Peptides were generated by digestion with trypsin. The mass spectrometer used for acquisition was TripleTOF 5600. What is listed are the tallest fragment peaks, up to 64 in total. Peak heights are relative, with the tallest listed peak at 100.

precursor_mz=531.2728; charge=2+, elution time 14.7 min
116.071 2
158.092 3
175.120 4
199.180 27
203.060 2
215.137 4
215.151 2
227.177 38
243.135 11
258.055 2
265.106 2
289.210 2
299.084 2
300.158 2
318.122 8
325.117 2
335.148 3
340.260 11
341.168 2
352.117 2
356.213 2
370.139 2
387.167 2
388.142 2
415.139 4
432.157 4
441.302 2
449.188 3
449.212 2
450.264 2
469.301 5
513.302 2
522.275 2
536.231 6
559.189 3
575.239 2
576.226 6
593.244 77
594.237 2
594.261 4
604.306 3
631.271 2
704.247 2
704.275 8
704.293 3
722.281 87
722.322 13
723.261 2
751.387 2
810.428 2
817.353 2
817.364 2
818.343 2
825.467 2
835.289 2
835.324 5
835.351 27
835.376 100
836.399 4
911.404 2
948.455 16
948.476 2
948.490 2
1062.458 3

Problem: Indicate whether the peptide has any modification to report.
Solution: Yes. The peptide carries the following: carbamidomethylation on C8.

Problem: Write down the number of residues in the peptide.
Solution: 9 residues.

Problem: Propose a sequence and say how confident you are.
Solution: ILIEGSNC(+57.02)R (99%)

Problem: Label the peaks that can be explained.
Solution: 175.120 = y1 | 335.148 = y2 | 449.188 = y3 | 536.231 = y4 | 593.244 = y5 | 722.281 = y6 | 835.376 = y7 | 948.455 = y8 | 227.177 = b2 | 340.260 = b3 | 469.301 = b4 | 158.092 = y1-NH3 | 318.122 = y2-NH3 | 432.157 = y3-NH3 | 575.239 = y5-H2O | 576.226 = y5-NH3 | 704.275 = y6-H2O | 817.364 = y7-H2O | 818.343 = y7-NH3 | 199.180 = a2 | 441.302 = a4 | 522.275 = precursor-H2O(2+) | 215.137 = internal IE-CO | 243.135 = internal IE | 300.158 = internal IEG | 356.213 = internal LIE | 388.142 = internal EGSN

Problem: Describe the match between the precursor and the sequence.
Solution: The theoretical m/z is 531.2740, which gives an error of -2.3 ppm.

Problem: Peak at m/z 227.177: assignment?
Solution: m/z 227.177 is due to b2, that is, the first 2 residues (IL), charge 1+.